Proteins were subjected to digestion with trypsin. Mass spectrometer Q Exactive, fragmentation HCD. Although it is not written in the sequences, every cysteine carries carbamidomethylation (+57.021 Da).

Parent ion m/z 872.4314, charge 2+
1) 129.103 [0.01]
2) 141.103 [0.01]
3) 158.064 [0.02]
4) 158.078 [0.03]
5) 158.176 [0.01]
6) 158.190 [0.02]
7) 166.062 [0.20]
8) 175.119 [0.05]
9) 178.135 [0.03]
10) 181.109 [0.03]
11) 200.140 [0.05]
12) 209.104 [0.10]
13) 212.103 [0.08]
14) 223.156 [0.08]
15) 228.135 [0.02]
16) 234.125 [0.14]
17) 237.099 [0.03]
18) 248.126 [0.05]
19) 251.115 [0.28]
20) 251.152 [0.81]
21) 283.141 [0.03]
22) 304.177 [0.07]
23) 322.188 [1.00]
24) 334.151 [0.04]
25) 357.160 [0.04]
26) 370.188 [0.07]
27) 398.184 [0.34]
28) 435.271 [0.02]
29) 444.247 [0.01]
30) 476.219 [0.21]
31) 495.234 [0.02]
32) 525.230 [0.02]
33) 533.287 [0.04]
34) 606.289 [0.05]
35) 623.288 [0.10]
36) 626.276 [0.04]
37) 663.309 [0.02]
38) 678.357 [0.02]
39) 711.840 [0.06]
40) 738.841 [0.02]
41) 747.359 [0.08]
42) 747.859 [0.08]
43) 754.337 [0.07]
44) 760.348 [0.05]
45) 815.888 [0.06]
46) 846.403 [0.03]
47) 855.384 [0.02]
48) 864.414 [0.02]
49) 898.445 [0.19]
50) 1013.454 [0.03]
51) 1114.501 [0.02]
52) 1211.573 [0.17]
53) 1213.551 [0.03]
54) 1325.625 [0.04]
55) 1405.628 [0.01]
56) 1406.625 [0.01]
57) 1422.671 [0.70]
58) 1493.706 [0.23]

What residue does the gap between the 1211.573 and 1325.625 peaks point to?
The residue mass of asparagine (N) is 114.043, which matches the gap of 114.052.

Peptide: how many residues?
Peptide length = 15 residues.

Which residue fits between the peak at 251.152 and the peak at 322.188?
Gap 71.036: alanine (A), residue mass 71.037.

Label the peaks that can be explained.
175.12: y1
181.11: internal-HA-CO
209.10: internal-HA
212.10: internal-PN
223.16: a2
251.15: b2
283.14: internal-APN
304.18: b3-H2O
322.19: b3
435.27: y3
525.23: internal-PNPTD
533.29: b5
606.29: y10 2+
663.31: y11 2+
678.36: y5
711.84: b13 2+
738.84: y13-NH3 2+
747.36: y13 2+
747.86: y13 2+ isotope
815.89: y14 2+
846.40: b8
898.45: y7
1211.57: y10
1325.63: y11
1405.63: b13-NH3
1406.63: b13-NH3 isotope
1422.67: b13
1493.71: y13

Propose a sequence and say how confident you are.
{"IHAPNPTDGYNEIFR": "almost certain, 99%"}

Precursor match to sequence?
The error is +6.1 ppm relative to the theoretical m/z of 872.4261.

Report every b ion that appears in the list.
b2, b3, b5, b8 and b13.